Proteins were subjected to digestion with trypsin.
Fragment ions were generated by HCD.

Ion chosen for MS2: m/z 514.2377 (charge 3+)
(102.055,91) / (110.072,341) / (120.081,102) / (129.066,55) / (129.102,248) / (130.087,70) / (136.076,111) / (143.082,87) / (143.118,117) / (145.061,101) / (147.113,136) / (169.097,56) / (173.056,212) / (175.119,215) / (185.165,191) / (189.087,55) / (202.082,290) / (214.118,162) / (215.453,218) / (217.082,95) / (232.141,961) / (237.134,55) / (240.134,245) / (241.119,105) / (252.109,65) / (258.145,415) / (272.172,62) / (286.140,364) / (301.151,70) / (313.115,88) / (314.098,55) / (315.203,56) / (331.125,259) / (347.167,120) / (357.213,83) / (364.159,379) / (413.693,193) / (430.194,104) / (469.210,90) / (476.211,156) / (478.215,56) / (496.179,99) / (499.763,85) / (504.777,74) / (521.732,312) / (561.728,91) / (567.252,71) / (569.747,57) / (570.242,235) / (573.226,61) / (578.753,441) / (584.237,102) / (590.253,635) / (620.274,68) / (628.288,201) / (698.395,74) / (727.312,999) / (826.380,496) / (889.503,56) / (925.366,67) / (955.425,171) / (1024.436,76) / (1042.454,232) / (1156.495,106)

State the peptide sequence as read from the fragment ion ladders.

The precursor m/z of 514.2377 at charge 3+ translates to a neutral mass of 1539.691 Da.

From the C-terminus, the y series, with water plus one proton (19.018) as its origin:
y1 175.119: +156.101 = R
y2 232.141: +57.022 = G
y3 347.167: +115.026 = D
y4 476.211: +129.044 = E
y5 590.253: +114.042 = N
y6 727.312: +137.059 = H
y7 826.380: +99.068 = V
y8 955.425: +129.045 = E
y9 1042.454: +87.029 = S
y10 1156.495: +114.041 = N
Going from the last y ion to the whole peptide (MH+): 384.20 = residues not identified by this step

The b ions, taken from the N-terminus, build up from a proton (1.007):
b2 173.056: +172.049 = a gap that could be D + G
b3 286.140: +113.084 = L/I

The complement of y 1156.495 lies 99.07 from b 286.140: V

Sequence with mass gaps: <172.049>LVNSEVHNEDGR. Read L as L or I.

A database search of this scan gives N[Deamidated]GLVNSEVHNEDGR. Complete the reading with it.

172.049 Da is N[Deamidated]G, whose residues add up to 172.048.
The peptide's calculated mass is 1539.691 Da.

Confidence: near certain
Explained peaks:
- 175.119: y1
- 232.141: y2
- 347.167: y3
- 476.211: y4
- 590.253: y5
- 727.312: y6
- 364.159: y6++
- 826.380: y7
- 413.693: y7++
- 955.425: y8
- 478.215: y8++
- 1042.454: y9
- 521.732: y9++
- 1156.495: y10
- 578.753: y10++
- 628.288: y11++
- 173.056: b2
- 286.140: b3
- 573.226: y5-NH3
- 469.210: y8-H2O++
- 1024.436: y9-H2O
- 569.747: y10-H2O++
- 570.242: y10-NH3++
- 145.061: a2
- 258.145: a3
- 189.087: SE-CO internal
- 202.082: NS internal
- 214.118: VN internal
- 217.082: SE internal
- 237.134: VH internal
- 252.109: HN internal
- 301.151: VNS internal
- 313.115: NSE-H2O internal
- 331.125: NSE internal
- 430.194: VNSE internal
- 496.179: HNED internal
- 102.055: E immonium
- 110.072: H immonium